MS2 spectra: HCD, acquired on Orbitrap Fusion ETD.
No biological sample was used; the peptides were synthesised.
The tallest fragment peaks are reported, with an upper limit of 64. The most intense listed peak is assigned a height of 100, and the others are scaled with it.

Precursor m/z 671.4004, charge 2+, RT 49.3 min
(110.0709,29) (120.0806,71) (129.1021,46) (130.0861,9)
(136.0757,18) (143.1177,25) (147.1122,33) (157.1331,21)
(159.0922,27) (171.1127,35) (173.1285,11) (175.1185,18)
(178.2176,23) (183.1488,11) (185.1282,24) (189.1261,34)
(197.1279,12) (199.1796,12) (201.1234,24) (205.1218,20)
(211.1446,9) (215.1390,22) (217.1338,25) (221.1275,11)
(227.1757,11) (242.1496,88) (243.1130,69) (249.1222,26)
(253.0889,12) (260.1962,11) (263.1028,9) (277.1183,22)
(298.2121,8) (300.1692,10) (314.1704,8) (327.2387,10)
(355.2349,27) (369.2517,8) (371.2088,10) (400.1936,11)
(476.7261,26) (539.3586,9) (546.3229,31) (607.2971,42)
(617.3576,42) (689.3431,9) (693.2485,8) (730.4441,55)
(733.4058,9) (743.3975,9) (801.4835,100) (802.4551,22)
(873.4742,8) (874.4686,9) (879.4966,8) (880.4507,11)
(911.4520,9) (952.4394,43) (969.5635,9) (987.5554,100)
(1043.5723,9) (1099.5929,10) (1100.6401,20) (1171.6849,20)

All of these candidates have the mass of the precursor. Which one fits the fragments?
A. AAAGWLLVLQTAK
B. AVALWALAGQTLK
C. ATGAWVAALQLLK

AVALWALAGQTLK, candidate B. The counts of b and y ions that match are 1 for A, 12 for B and 2 for C.

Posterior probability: 99%
Assignments: 129.1021: y1-18 | 130.0861: y1-17 | 143.1177: a2 | 147.1122: y1 | 157.1331: internal AL-28 | 159.0922: immonium W | 171.1127: b2 | 185.1282: internal AL | 197.1279: internal TL-18 | 215.1390: internal TL | 242.1496: b3 | 260.1962: y2 | 300.1692: internal LW | 327.2387: a4 | 355.2349: b4 | 371.2088: internal ALW | 546.3229: y5 | 617.3576: y6 | 730.4441: y7 | 801.4835: y8 | 969.5635: y9-18 | 987.5554: y9 | 1100.6401: y10 | 1171.6849: y11